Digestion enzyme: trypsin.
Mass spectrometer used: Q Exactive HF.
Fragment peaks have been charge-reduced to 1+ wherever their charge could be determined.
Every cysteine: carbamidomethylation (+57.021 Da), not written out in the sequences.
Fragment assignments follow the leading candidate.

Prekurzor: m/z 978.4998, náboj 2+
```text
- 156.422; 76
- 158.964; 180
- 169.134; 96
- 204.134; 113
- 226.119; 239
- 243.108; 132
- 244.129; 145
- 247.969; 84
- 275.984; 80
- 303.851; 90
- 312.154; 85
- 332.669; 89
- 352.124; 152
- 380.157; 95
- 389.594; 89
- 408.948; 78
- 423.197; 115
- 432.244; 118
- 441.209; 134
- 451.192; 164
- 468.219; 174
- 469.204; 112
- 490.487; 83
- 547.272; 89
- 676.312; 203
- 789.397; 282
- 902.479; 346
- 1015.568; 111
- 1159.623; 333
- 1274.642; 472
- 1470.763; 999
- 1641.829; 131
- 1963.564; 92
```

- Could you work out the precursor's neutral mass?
  1954.985 Da, calculated as (m/z − 1.00728) × 2.

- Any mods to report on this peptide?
  No.

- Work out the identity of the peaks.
  204.134: y2 +GK; 432.244: y4 +VE; 547.272: y5 +D; 676.312: y6 +E; 789.397: y7 +I; 902.479: y8 +L; 1015.568: y9 +I; 1159.623: y11 +GS; 1274.642: y12 +D; 1470.763: y14 +PV; 1641.829: y16 +GN; 244.129: b3 +GSV; 226.119: b3-H2O; 468.219: b6-H2O; 469.204: b6-NH3; 243.108: int AGN; 312.154: int PVD

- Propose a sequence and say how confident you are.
  GSVAGNPVDGSILIEDVEGK
ID confidence: near certain, 99%
Runners-up: n/a